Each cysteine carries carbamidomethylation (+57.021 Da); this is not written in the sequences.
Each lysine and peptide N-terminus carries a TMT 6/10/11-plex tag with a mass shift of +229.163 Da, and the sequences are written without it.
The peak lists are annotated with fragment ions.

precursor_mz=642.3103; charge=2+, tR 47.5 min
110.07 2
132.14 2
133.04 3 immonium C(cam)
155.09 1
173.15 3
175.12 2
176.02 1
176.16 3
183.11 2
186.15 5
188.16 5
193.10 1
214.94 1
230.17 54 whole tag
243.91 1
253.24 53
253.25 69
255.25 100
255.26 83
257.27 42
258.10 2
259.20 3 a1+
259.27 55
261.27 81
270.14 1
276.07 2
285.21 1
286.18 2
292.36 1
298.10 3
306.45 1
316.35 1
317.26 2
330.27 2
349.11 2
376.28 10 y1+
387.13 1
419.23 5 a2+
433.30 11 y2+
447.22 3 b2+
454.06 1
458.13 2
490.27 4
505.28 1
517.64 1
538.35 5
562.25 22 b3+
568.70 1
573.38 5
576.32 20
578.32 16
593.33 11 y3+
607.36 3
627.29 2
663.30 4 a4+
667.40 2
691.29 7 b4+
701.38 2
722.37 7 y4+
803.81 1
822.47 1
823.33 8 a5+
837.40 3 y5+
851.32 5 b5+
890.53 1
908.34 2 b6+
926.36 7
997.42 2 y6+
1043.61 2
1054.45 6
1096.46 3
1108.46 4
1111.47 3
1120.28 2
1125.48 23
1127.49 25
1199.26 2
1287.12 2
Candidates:
- GCDECGK: very likely
Mods: only the fixed ones | Molecular formula: C45[13C]8H88N12[15N]2O18S2 | Mass error: +0.7 ppm | Bond coverage: 6 of 6 | From protein: EGF-like domain-containing protein (MGAL_10B091762, A0A8B6FPC9) | Location: 210-216 | Neutral mass: 1282.606 Da

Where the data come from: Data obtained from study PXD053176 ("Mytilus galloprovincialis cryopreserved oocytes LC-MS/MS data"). Species sampled: Mytilus galloprovincialis. Sample conditions: material: oocytes; multiplexed conditions: seawater control, DMSO 1.5 M, ethylene glycol 1.5 M, each cryoprotectant with flash freezing or monitored slow freezing; fraction: 2. Peptides were generated by digestion with trypsin. Recorded on LTQ Orbitrap Elite.